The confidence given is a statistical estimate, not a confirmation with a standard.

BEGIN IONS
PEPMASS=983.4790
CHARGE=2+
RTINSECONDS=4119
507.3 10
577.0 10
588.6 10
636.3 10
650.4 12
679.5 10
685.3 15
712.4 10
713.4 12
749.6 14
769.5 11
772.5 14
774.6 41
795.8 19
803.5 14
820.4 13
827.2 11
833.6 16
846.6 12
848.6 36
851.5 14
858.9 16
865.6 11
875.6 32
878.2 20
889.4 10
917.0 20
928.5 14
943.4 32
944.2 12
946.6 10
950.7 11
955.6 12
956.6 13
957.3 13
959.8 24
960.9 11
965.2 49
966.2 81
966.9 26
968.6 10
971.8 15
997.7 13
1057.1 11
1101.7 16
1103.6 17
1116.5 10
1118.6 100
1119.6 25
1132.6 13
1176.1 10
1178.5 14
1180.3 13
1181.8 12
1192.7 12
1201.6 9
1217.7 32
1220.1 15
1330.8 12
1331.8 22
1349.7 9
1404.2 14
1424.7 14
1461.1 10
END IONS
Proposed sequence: VFEMELVENTDENGVLK
Confidence: 90%
Could also be: none
Modifications: none
Formula: C85H136N20O31S
Calculated mass: 1964.9401 Da
Precursor mass error: +1.7 ppm
Matched intensity: 29%
Neutral mass: 1964.943 Da
Order not fixed by the main ion series: V1-M4, E8-N9, D11-K17
Interpreted peaks:
  774.6 y_7
  875.6 y_8
  1118.6 y_10
  1217.7 y_11
  1330.8 y_12
  507.3 b_4
  636.3 b_5
  749.6 b_6
  848.6 b_7
  1192.7 b_10
  1101.7 y_10-17
  1119.6 y_10 M+1

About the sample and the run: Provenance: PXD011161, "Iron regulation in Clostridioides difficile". Sample: Clostridioides difficile 050-P50-2011. Sample conditions: material: cells (cytoplasmic proteome); genotype: wild type; treatment: low iron; dose: 0.2 µM iron; time: exponential growth phase; medium: Clostridium difficile minimal medium (CDMM). Proteins were subjected to digestion with trypsin. Fragmentation by CID; spectra measured on LTQ Orbitrap Elite. Expect fragment mass errors of up to 0.5 m/z.